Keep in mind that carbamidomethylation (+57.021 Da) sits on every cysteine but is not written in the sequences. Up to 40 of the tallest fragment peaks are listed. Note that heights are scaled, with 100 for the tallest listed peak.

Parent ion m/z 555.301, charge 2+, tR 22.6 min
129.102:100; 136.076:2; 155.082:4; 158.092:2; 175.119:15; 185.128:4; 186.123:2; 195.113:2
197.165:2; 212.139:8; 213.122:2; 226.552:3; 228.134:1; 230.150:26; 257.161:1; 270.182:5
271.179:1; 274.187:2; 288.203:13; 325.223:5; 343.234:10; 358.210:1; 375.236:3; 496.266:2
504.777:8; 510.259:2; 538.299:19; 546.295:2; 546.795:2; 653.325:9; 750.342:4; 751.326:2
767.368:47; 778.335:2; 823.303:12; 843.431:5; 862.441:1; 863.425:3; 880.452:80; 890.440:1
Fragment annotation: 175.12 y1 +R, 274.19 y2 +V, 375.24 y3 +T, 538.30 y4 +Y, 653.33 y5 +D, 767.37 y6 +N, 880.45 y7 +I, 504.78 y8++ +K, 230.15 b2 +TK, 343.23 b3 +I, 158.09 y1-NH3, 257.16 y2-NH3, 358.21 y3-NH3, 750.34 y6-NH3, 862.44 y7-H2O, 863.43 y7-NH3, 496.27 y8-NH3++, 212.14 b2-H2O, 213.12 b2-NH3, 325.22 b3-H2O, 546.30 precursor-H2O++, 228.13 int(IN), 136.08 Imm-Y, 546.80 precursor-H2O++ 13C
Peptide call: TKINDYTVR
Confidence in the match: firm
Other contenders: none
Chemical formula: C48H80N14O16
Bond coverage: 8 of 8
Neutral mass: 1108.587 Da
Residues the ladder does not order: none

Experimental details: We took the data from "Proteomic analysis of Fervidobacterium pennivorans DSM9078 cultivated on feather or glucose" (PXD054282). The sample was sourced from Fervidobacterium pennivorans DSM 9078. Recorded for this sample: strain: DSM 9078; genome: CP003260. Protease: trypsin. MS used: Orbitrap Exploris 480.